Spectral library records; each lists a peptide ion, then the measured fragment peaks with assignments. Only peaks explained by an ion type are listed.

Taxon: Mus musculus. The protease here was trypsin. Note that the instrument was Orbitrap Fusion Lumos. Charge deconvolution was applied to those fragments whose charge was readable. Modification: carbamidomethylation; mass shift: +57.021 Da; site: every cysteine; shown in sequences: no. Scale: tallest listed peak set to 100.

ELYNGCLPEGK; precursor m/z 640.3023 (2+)
129.102 4 y1-H2O
136.076 51 imm. Y
147.113 3 y1
186.124 3 y2-H2O
199.107 2 PE-CO internal
204.135 24 y2
215.139 56 a2
225.124 6 b2-H2O
227.103 7 PE internal
243.134 20 b2
278.114 9 YN internal
284.125 4 PEG internal
315.168 5 y3-H2O
331.145 2 GCL internal
332.103 4 NGC internal
333.178 5 y3
335.136 10 YNG internal
340.189 2 LPE internal
388.188 4 b3-H2O
412.220 8 y4-H2O
430.231 100 y4
500.216 3 CLPE internal
543.315 17 y5
559.253 11 b5-H2O
703.346 8 y6
760.367 39 y7
857.385 11 y8-NH3
874.410 35 y8
1020.448 8 y9-NH3
1037.473 34 y9
Chance of being right: 0.99